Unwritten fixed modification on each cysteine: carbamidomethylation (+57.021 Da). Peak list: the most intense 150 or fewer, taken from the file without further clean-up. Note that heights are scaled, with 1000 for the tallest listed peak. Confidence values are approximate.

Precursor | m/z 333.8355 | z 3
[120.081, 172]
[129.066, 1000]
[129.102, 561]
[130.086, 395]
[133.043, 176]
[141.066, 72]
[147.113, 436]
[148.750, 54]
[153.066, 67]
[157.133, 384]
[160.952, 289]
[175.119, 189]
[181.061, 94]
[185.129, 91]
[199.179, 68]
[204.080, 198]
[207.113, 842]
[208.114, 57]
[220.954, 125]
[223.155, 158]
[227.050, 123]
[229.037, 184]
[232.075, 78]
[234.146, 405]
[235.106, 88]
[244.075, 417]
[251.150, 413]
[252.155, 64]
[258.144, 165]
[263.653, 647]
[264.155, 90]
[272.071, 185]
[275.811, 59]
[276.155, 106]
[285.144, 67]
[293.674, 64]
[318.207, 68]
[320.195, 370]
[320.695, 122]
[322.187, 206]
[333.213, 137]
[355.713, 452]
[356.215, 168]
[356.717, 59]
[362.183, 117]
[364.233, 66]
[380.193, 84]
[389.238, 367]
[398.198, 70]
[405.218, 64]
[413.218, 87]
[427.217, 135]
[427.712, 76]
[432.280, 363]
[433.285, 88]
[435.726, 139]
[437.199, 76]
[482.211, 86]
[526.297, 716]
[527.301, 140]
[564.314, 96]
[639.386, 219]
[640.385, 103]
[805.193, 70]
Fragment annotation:
129.10 y_1-H2O+
130.09 y_1-NH3+
133.04 imm. C(cam)
147.11 y_1+
258.14 y_2-H2O+
263.65 y_4++
264.16 y_4++ M+1
272.07 b_2-H2O+
276.16 y_2+
320.20 y_5++
320.70 y_5++ M+1
322.19 internal ALH
355.71 y_6++
356.22 y_6++ M+1
356.72 y_6++ M+2
362.18 internal HLE-H2O
364.23 internal LHL
380.19 internal HLE
389.24 y_3+
427.22 y_7-NH3++
435.73 y_7++
526.30 y_4+
527.30 y_4+ M+1
639.39 y_5+
640.39 y_5+ M+1
Candidates, best first:
- ECALHLEK: very high, 99%
Elemental formula: C42H70N12O14S
Explained intensity: 47%
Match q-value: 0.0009
Protein's organism: Homo sapiens
Precursor neutral mass: 998.485 Da
Specificity: one end was not made by the enzyme
Stretches of unproven order: none

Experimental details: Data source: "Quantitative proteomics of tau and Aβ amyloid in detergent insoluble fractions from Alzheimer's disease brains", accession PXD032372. Organism of origin: Homo sapiens. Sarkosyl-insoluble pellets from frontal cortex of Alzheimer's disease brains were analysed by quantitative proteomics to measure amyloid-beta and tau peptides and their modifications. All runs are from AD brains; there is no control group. Sample conditions: material: frontal cortex; clinical group: Alzheimer's disease. The digest was prepared with trypsin. These are HCD spectra acquired on Orbitrap Eclipse.